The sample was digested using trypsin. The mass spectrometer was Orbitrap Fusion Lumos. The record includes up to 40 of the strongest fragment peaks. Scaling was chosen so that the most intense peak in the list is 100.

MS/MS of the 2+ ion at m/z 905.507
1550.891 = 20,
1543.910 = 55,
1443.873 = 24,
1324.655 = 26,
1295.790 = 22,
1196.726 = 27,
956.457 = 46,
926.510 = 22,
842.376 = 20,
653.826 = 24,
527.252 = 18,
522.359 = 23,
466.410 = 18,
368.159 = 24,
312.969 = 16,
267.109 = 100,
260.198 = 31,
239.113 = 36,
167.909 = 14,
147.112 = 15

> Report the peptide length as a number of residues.
It has 16 residues.

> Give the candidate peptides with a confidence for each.
HETFVDINPLTGIILK
ID confidence: high, 99%

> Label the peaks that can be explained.
267.109 is b2; 1543.910 is y14; 956.457 is b8; 239.113 is a2; 260.198 is y2; 1196.726 is y11; 1324.655 is b12; 653.826 is b12-H2O^2; 368.159 is b3; 1295.790 is y12; 527.252 is b9^2; 147.112 is y1

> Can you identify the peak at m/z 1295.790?
At m/z 1295.790: y12, corresponding to the last 12 residues (VDINPLTGIILK), charge 1+.

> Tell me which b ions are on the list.
b2, b3, b8, b9 and b12.

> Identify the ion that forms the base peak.
m/z 267.109 represents b2, namely the first 2 residues (HE), charge 1+.

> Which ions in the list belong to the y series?
y1, y2, y11, y12 and y14.